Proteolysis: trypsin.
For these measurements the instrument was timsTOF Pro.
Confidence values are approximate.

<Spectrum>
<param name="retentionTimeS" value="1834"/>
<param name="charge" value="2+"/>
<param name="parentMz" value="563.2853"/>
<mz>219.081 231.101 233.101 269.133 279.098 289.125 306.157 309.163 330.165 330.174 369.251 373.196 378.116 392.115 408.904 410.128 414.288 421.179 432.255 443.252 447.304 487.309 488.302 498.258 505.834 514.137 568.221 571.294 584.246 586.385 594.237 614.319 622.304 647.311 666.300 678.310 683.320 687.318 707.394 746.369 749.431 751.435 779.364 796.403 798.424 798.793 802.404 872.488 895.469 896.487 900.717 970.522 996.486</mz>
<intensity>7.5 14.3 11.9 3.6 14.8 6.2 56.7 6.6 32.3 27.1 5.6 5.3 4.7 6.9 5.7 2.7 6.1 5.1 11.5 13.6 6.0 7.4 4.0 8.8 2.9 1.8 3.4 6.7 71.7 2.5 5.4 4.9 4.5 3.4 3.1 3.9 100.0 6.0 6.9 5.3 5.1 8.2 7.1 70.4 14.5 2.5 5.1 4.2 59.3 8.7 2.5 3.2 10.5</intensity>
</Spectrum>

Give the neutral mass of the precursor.
1124.556 Da, found by subtracting 1.00728 from the m/z and multiplying the difference by 2.

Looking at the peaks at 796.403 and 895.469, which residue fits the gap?
The interval measures 99.066 and matches valine (V), residue mass 99.068.

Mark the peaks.
231.101 = b2, 279.098 = int YD, 306.157 = y2, 330.165 = b3, 421.179 = y3, 443.252 = b4, 584.246 = y4, 666.300 = y5-NH3, 683.320 = y5, 779.364 = y6-NH3, 796.403 = y6, 802.404 = b7-H2O, 895.469 = y7

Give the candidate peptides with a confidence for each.
- TEVIVYDMR (very strong, 99%)

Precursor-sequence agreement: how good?
The m/z should be 563.2841 in theory, so the error is +2.2 ppm.

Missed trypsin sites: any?
No missed sites.

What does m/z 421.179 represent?
m/z 421.179 is y3: the last 3 residues (DMR), charge 1+.